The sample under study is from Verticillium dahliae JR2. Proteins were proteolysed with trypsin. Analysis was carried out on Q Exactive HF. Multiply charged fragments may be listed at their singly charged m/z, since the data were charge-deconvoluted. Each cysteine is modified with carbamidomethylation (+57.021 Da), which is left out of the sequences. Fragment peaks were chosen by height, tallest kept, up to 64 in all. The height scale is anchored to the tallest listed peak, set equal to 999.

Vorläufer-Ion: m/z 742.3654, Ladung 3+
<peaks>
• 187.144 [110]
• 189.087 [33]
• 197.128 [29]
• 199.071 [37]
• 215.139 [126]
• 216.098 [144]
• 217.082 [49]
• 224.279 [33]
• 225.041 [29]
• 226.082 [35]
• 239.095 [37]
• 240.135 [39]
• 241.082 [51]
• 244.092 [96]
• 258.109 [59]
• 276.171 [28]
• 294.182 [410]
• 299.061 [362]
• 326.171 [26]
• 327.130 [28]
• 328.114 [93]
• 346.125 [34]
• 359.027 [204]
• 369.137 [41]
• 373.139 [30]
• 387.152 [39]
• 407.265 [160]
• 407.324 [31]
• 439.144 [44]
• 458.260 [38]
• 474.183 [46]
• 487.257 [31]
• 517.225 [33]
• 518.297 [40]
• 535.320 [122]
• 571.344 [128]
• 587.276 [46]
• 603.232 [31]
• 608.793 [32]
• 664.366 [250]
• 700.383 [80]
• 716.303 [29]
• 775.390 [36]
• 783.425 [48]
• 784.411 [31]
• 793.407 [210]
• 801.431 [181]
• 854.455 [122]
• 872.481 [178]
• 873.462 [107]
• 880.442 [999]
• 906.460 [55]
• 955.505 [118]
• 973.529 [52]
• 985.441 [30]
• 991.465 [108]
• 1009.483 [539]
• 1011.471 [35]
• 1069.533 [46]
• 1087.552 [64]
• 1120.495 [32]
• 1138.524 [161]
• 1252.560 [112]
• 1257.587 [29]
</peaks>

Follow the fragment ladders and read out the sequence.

Precursor m/z 742.3654, charge 3+, neutral mass 2224.074 Da.

y ladder as read from the C-terminus, with water plus a proton (19.018) as the base:
y2 294.182: +275.164 = a gap that could be F + K
y3 407.265: +113.083 = L/I
y4 535.320: +128.055 = Q
y5 664.366: +129.046 = E
y6 793.407: +129.041 = E
y7 880.442: +87.035 = S
y8 1009.483: +129.041 = E
y9 1138.524: +129.041 = E
y10 1252.560: +114.036 = N
Delta mass, final y ion to intact peptide (MH+): 972.52 = an unresolved gap

b ladder as read from the N-terminus, with a proton (1.007) as the base:
b2 215.139: +214.132 = a gap that could be L/I + T
b? 571.344: +356.205 = an unresolved gap
b? 700.383: +129.039 = E
b? 801.431: +101.048 = T
b? 872.481: +71.050 = A
b? 973.529: +101.048 = T
b? 1087.552: +114.023 = N

That gives [214.132 Da][356.205 Da]ETATNEESEEQL[275.164 Da]; these steps do not settle the rest. Leu and Ile weigh the same, so both are written L.

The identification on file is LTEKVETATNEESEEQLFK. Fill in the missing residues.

- LT: calculated 214.132, observed 214.132
- EKV: calculated 356.206, observed 356.205
- FK: calculated 275.163, observed 275.164
The whole peptide comes to 2224.075 Da, against 2224.074 measured.

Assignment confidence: 99%
Annotated peaks:
| m/z | ion |
|---|---|
| 187.14 | a2 |
| 189.09 | internal ES-28 |
| 197.13 | b2-18 |
| 199.07 | internal ES-18 |
| 215.14 | b2 |
| 216.10 | internal TN |
| 217.08 | internal ES |
| 226.08 | internal NE-18 |
| 244.09 | internal NE |
| 258.11 | internal EQ |
| 276.17 | y2-18 |
| 294.18 | y2 |
| 326.17 | b3-18 |
| 328.11 | internal EES-18 |
| 346.13 | internal EES |
| 369.14 | internal EEQ-18 |
| 387.15 | internal EEQ |
| 407.27 | y3 |
| 458.26 | internal TEKV |
| 474.18 | internal TNEE |
| 487.26 | b9^2 |
| 518.30 | y4-17 |
| 535.32 | y4 |
| 571.34 | b5 |
| 664.37 | y5 |
| 700.38 | b6 |
| 775.39 | y6-18 |
| 783.43 | b7-18 |
| 784.41 | b7-17 |
| 793.41 | y6 |
| 801.43 | b7 |
| 854.46 | b8-18 |
| 872.48 | b8 |
| 880.44 | y7 |
| 955.51 | b9-18 |
| 973.53 | b9 |
| 991.47 | y8-18 |
| 1009.48 | y8 |
| 1069.53 | b10-18 |
| 1087.55 | b10 |
| 1120.50 | y9-18 |
| 1138.52 | y9 |
| 1252.56 | y10 |